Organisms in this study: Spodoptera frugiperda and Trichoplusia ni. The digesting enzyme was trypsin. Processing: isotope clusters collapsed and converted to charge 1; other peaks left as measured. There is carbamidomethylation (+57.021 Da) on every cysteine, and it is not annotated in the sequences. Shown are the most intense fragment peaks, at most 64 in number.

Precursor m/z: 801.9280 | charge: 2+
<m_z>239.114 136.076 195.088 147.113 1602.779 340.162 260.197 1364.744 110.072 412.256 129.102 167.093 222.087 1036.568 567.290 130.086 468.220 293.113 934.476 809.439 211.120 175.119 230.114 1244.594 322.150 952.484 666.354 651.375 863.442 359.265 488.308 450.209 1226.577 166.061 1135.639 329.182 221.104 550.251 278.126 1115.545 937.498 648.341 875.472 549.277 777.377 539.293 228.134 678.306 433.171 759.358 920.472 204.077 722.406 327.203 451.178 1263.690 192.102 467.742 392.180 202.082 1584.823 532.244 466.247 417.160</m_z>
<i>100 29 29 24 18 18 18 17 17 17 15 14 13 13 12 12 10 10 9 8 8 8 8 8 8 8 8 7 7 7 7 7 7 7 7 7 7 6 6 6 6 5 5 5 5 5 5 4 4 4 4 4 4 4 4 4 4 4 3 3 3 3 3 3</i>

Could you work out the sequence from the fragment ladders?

From precursor m/z 801.9280 and charge 2+, the neutral mass comes to 1601.841 Da.

y ladder as read from the C-terminus, with water plus a proton (19.018) as the base:
y1 147.113: +128.095 = K
y2 260.197: +113.084 = L/I
y3 359.265: +99.068 = V
y4 488.308: +129.043 = E
y5 651.375: +163.067 = Y
y6 722.406: +71.031 = A
y7 809.439: +87.033 = S
y8 937.498: +128.059 = Q
y9 1036.568: +99.070 = V
y10 1135.639: +99.071 = V
y11 1263.690: +128.051 = Q
y12 1364.744: +101.054 = T
The last y ion falls 238.10 short of MH+, which corresponds to possibly H + T (order not shown)

From a start of one proton (1.007), the b ions read from the N-terminal end:
b2 239.114: +238.107 = possibly H + T (order not shown)
b3 340.162: +101.048 = T
b4 468.220: +128.058 = Q
b5 567.290: +99.070 = V
b6 666.354: +99.064 = V
b ion 952.484: +286.130 = residues not identified by this step
b ion 1115.545: +163.061 = Y
b ion 1244.594: +129.049 = E
Whole peptide (MH+, less water) minus the last b ion: 340.24 = residues not identified by this step

Together the steps give [238.107 Da]TQVVQSAYEVLK, with each open stretch written as its mass. Leu and Ile weigh the same, so both are written L.

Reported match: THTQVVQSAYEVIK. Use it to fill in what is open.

238.107: TH, 238.107 by calculation
Its calculated mass is 1601.841 Da, and the precursor gives 1601.841.

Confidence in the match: 99%
Explained peaks: 239.114 -> b2+, 136.076 -> immonium Y, 147.113 -> y1+, 340.162 -> b3+, 260.197 -> y2+, 1364.744 -> y12+, 110.072 -> immonium H, 129.102 -> y1-H2O+, 1036.568 -> y9+, 567.290 -> b5+, 130.086 -> y1-NH3+, 468.220 -> b4+, 293.113 -> YE internal, 934.476 -> b9-H2O+, 809.439 -> y7+, 211.120 -> a2+, 230.114 -> TQ internal, 1244.594 -> b11+, 322.150 -> b3-H2O+, 952.484 -> b9+, 666.354 -> b6+, 651.375 -> y5+, 863.442 -> b8-H2O+, 359.265 -> y3+, 488.308 -> y4+, 450.209 -> b4-H2O+, 1226.577 -> b11-H2O+, 1135.639 -> y10+, 329.182 -> TQV internal, 221.104 -> b2-H2O+, 1115.545 -> b10+, 937.498 -> y8+, 648.341 -> b6-H2O+, 549.277 -> b5-H2O+, 539.293 -> a5+, 228.134 -> QV internal, 920.472 -> y8-NH3+, 722.406 -> y6+, 327.203 -> QVV internal, 1263.690 -> y11+, 467.742 -> b9-H2O++, 392.180 -> YEV internal